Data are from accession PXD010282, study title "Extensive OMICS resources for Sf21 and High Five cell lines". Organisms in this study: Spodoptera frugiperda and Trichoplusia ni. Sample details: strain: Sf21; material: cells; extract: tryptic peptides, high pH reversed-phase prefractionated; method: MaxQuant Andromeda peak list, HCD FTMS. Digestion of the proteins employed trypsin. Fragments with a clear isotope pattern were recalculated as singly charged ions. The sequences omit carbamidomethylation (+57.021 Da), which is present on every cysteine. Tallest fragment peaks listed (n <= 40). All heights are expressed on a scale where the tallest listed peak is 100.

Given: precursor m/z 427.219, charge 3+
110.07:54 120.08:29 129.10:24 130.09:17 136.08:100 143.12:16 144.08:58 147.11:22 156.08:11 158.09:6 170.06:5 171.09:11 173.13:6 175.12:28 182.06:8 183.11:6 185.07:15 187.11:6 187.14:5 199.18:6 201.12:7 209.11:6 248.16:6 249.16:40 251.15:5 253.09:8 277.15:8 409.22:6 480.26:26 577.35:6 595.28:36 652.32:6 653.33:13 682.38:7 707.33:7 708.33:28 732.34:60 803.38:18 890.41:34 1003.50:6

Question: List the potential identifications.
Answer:
1. LYLSAHDAYAR (prob. 99%)

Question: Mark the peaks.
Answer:
| m/z | ion |
|---|---|
| 136.08 | immonium Y |
| 732.34 | y6 |
| 110.07 | immonium H |
| 249.16 | a2 |
| 595.28 | y5 |
| 890.41 | y8 |
| 175.12 | y1 |
| 480.26 | y4 |
| 803.38 | y7 |
| 253.09 | int. HD |
| 277.15 | b2 |
| 201.12 | int. LS |
| 158.09 | y1-NH3 |
| 1003.50 | y9 |
| 209.11 | int. AH |
| 183.11 | int. LS-H2O |
| 409.22 | y3 |
| 173.13 | int. LS-CO |

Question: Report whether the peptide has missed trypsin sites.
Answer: None were missed.